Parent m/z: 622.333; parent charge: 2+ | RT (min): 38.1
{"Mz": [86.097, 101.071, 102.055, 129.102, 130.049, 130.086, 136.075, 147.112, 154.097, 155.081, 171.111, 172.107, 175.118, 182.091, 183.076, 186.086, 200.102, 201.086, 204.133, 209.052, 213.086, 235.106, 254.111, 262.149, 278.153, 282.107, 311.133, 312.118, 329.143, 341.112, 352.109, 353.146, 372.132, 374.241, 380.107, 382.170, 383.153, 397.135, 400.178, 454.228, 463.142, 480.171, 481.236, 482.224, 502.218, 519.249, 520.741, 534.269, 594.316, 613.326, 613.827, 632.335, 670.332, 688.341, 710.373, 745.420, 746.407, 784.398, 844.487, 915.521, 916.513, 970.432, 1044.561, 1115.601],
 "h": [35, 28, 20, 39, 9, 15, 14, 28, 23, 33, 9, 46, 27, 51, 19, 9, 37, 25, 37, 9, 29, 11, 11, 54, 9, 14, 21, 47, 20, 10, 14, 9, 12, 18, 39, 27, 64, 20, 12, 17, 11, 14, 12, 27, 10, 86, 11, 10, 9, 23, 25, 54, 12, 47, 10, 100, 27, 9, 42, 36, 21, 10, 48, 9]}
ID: QAEAVLIGAESR
Reliability: 99%
Modifications: none; Molecular formula: C52H90N16O19; Calculated mass: 1242.6568 Da; Intensity explained: 63%; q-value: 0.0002; Taxon: Nitrospira moscoviensis; Measured neutral mass: 1242.651 Da; Residues the ladder does not order: G8-E10
Annotated peaks: y1 +R = 175.118, y2 +S = 262.149, y5 +GAE = 519.249, y6 +I = 632.335, y7 +L = 745.420, y8 +V = 844.487, y9 +A = 915.521, y10 +E = 1044.561, y11 +A = 1115.601, b2 +QA = 200.102, b3 +E = 329.143, b4 +A = 400.178, y5-NH3 = 502.218, b2-H2O = 182.091, b2-NH3 = 183.076, b3-H2O = 311.133, b3-NH3 = 312.118, b4-H2O = 382.170, b4-NH3 = 383.153, b5-H2O = 481.236, b5-NH3 = 482.224, b6-H2O = 594.316, a1 = 101.071, a2 = 172.107, parent-H2O++ = 613.326, parent-NH3++ = 613.827, internal-AV = 171.111, internal-AE = 201.086, immonium L/I = 86.097, immonium E = 102.055

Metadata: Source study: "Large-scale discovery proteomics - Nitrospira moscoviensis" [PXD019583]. The sample derives from Nitrospira moscoviensis. Conditions of this sample: run type: fraction series; strain: M-1; genome: NZ_CP011801.1; material: cells; medium: NOB mineral salts medium with nitrite; setting: membrane bioreactor, steady state; extract: soluble protein fraction, high pH reversed-phase fractionated; fraction: high pH fraction 2. The enzyme used for digestion was trypsin. Acquisition was done on Q Exactive.